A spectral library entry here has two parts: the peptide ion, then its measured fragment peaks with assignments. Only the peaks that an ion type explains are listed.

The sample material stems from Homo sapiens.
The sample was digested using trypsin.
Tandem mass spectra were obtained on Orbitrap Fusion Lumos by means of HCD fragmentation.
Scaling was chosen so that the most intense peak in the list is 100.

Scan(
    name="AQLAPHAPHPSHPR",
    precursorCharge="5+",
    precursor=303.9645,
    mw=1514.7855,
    mass=[110.071, 112.088, 136.589, 158.093, 175.119, 183.077, 200.104, 205.120, 255.145, 272.173, 288.151, 297.160, 306.157, 345.846, 365.690, 378.198, 409.229, 449.741, 496.262, 518.263, 593.315, 827.427],
    intensity=[100, 5, 9, 5, 22, 8, 4, 5, 4, 27, 7, 26, 9, 9, 5, 5, 6, 5, 12, 4, 28, 10],
    label=["immonium H", "immonium R-NH3", "y2(2+)", "y1-NH3", "y1", "b2-NH3", "b2", "y3(2+)", "y2-NH3", "y2", "y5-H2O(2+)", "y5(2+)", "internal APH", "y9(3+)", "y6(2+)", "y10(3+)", "y3", "y8(2+)", "y4", "y9(2+)", "y5", "y7"]
)
Match confidence: 0.99

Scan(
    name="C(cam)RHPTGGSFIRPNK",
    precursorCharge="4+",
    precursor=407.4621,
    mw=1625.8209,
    mass=[110.071, 112.087, 120.080, 129.102, 130.087, 133.043, 147.113, 285.129, 300.113, 317.140, 317.651, 426.202, 427.199, 454.195, 479.273, 488.271, 497.283, 514.313, 538.790, 610.367, 627.392, 774.462, 975.540],
    intensity=[100, 11, 64, 67, 27, 10, 27, 8, 21, 56, 10, 11, 18, 52, 14, 20, 17, 13, 7, 15, 18, 10, 14],
    label=["immonium H", "immonium R-NH3", "immonium F", "y1-H2O", "y1-NH3", "a1", "y1", "b8(3+)", "b2-NH3", "b2", "b5-H2O(2+)", "a3", "b8(2+)", "b3", "y9-H2O(2+)", "y9(2+)", "y4-NH3", "y4", "y10(2+)", "y5-NH3", "y5", "y6", "y9"]
)
Match confidence: 0.99